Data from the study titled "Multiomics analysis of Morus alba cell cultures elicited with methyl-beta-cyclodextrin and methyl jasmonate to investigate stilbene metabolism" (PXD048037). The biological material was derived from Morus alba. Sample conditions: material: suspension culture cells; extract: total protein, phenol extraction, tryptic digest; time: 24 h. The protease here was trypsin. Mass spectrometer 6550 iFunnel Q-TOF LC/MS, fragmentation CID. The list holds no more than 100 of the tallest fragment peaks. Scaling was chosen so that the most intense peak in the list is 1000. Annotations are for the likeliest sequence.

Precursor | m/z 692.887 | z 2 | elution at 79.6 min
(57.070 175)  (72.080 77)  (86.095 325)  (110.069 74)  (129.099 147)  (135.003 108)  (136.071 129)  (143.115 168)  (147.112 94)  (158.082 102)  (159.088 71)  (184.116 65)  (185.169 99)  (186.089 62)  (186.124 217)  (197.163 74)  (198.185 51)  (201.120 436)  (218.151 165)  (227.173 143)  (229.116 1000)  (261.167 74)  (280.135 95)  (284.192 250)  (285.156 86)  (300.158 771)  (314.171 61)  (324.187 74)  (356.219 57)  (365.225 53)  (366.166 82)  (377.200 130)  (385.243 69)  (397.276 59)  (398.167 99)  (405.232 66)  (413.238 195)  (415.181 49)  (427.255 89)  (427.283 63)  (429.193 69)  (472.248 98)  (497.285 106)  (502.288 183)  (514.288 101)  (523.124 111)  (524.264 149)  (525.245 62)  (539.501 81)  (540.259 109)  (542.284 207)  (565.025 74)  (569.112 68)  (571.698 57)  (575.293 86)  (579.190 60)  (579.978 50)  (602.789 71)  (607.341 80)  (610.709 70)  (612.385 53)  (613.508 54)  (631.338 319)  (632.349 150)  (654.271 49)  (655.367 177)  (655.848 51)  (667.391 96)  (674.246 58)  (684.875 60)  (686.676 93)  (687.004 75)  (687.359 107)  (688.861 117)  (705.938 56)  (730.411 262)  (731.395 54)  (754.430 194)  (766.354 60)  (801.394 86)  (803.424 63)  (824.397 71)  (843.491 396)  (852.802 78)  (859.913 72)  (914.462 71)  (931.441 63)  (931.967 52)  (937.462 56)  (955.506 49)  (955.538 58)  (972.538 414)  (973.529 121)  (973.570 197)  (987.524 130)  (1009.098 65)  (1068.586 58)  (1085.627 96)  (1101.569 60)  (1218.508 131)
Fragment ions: y1 +K (147.112); y2 +A (218.151); y5 +NGL (502.288); y6 +E (631.338); y7 +V (730.411); y8 +L (843.491); y9 +E (972.538); y10 +L (1085.627); b2 +DL (229.116); b3 +A (300.158); b4 +L (413.238); b5 +E (542.284); b6 +L (655.367); b7 +V (754.430); y9-NH3 (955.506); y10-NH3 (1068.586); b5-H2O (524.264); a2 (201.120); a4 (385.243); a5 (514.288); internal-NGL (285.156); internal-ALE (314.171); internal-LEL (356.219); internal-LALE (427.255); V immonium (72.080); L/I immonium (86.095)
Peptide: DLALELVENGLAK
Reliability: 0.99
Calculated mass: 1383.7609 Da
Order taken from the database: D1-L2, N9-L11